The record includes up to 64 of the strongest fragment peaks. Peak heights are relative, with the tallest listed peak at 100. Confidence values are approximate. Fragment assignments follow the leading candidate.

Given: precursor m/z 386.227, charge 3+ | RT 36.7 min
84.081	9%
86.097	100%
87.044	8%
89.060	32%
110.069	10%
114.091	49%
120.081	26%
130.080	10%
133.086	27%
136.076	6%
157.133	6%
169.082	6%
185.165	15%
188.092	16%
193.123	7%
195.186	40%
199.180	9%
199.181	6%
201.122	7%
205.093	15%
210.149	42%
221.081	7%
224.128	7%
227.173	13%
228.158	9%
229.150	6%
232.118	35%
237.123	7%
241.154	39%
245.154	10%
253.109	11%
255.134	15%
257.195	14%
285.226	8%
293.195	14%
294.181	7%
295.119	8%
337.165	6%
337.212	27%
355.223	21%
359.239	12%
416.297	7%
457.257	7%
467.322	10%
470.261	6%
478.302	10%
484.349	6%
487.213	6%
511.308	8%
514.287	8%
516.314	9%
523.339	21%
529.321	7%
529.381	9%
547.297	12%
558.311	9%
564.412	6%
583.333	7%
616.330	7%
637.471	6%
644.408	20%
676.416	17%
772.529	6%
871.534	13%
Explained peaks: y3 +LRK = 416.30, y4 +I = 529.38, y5 +D = 644.41, y8 +GGL = 871.53, imm(K-NH3) = 84.08, imm(L/I) = 86.10
Sequences that fit:
#1 LGDGGLDILRK	0.90
Mods: none
Intensity explained: 17%
Bond coverage: 4 of 10
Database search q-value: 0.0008
Protein match: D-3-phosphoglycerate dehydrogenase (LOC112283302, A0A2K1L7G3)
Stretches of unproven order: L1-D3, G4-L6, L9-K11

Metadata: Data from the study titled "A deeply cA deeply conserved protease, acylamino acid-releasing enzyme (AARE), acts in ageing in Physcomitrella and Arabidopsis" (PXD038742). The digest was prepared with trypsin. Instrument for these spectra: Q Exactive.